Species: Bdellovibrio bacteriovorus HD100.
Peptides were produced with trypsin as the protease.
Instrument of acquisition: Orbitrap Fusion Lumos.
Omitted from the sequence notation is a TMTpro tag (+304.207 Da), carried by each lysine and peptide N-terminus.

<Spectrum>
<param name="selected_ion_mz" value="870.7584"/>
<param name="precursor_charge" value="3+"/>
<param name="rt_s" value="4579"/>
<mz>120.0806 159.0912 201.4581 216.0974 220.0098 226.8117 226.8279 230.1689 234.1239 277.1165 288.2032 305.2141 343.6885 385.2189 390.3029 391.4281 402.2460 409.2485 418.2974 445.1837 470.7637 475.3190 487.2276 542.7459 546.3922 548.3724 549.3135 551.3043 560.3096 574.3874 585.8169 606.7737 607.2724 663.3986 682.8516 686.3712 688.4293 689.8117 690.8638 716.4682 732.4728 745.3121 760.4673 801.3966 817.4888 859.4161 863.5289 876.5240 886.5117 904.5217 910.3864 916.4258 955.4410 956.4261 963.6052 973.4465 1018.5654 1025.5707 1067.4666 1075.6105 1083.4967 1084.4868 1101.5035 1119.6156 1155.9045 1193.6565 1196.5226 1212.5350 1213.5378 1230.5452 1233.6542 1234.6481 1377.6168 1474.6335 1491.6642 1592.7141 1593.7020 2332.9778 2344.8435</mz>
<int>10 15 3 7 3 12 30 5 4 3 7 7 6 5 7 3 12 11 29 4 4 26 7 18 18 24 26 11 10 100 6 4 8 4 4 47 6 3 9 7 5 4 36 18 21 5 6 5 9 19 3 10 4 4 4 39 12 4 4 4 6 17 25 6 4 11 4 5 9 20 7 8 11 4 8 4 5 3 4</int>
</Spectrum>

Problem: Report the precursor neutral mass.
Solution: 2609.253 Da, where the mass equals 3 times (m/z − 1.00728).

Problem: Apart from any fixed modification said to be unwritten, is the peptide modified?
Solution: No, none.

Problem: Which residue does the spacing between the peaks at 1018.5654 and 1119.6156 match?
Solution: They sit 101.0502 apart, and that matches threonine (T) (residue mass 101.0477).

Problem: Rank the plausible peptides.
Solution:
1. LGVWGSNTNFEQGDDHFNLR (prob. 0.99)

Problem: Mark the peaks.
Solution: 120.08: imm F, 159.09: imm W, 216.10: internal NT, 277.12: internal FE, 288.20: y2, 305.21: cleaved tag, 343.69: y5^2+, 385.22: y3-NH3, 390.30: a1, 402.25: y3, 418.30: b1, 445.18: internal WGSN, 475.32: b2, 487.23: y8^2+, 542.75: y9-NH3^2+, 546.39: a3, 549.31: y4, 574.39: b3, 606.77: y10-H2O^2+, 686.37: y5, 732.47: a4, 760.47: b4, 801.40: y6, 817.49: b5, 876.52: a6, 886.51: b6-H2O, 904.52: b6, 916.43: y7, 955.44: y8-H2O, 956.43: y8-NH3, 973.45: y8, 1018.57: b7, 1083.50: y9-H2O, 1084.49: y9-NH3, 1101.50: y9, 1119.62: b8, 1212.54: y10-H2O, 1230.55: y10, 1233.65: b9, 1234.65: b9 iso1, 1377.62: y11, 1474.63: y12-NH3, 1491.66: y12, 1592.71: y13

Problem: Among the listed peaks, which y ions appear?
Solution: y2, y3, y4, y5, y6, y7, y8, y9, y10, y11, y12 and y13.

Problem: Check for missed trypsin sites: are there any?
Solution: Zero missed sites.

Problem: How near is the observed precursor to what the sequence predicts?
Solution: Theoretical m/z = 870.7601, thus error = -1.9 ppm.